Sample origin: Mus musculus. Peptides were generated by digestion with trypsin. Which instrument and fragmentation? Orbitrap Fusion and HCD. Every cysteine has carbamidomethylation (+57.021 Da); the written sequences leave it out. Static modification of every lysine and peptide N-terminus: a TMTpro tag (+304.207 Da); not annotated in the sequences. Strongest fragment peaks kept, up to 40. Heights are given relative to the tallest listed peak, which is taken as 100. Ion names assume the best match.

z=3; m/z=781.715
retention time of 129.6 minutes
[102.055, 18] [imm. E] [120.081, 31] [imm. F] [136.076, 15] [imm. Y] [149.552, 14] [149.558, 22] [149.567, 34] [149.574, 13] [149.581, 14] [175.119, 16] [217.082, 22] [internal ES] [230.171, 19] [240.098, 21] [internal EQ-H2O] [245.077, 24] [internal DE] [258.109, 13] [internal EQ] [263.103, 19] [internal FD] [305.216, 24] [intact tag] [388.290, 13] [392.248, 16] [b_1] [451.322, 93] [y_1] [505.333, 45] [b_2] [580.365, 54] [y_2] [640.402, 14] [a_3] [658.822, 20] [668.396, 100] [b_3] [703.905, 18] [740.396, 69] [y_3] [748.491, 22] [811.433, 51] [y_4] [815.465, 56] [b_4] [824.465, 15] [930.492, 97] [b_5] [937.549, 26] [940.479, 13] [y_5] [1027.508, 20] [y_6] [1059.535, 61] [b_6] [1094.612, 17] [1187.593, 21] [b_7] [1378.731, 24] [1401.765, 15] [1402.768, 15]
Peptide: SLYFDEQESEACEK
Assignment confidence: firm
Elemental formula: C89[13C]14H157N19[15N]4O36S
Calculated monoisotopic mass: 2342.1233 Da
Explained intensity: 74%
Cleavages seen: 13 of 13
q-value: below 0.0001
From protein: Ubiquitin carboxyl-terminal hydrolase 4 (Usp4, P35123)
Protein positions: 747-760
Species: Mus musculus
Neutral mass: 2342.123 Da
Residues whose order the peaks leave open: none